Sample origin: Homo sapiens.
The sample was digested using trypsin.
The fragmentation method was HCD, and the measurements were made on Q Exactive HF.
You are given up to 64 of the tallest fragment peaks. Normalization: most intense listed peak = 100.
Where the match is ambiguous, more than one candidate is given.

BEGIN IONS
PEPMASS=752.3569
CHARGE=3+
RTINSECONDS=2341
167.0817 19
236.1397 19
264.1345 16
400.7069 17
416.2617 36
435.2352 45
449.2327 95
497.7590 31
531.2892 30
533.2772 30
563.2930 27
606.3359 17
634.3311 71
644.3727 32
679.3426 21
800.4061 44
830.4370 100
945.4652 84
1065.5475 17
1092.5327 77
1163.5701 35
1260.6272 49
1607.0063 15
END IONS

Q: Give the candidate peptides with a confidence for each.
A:
#1 APSGHLAPS(ph)PPAFDGELDLQR, very strong, 99%

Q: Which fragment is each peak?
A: b9-98^2 400.7069; y3 416.2617; b10-98^2 449.2327; b11-98^2 497.7590; y4 531.2892; b12-98^2 533.2772; b6 563.2930; a7 606.3359; b7 634.3311; y5 644.3727; y12^2 679.3426; b9-98 800.4061; y7 830.4370; y8 945.4652; b12-98 1065.5475; y9 1092.5327; y10 1163.5701; y11 1260.6272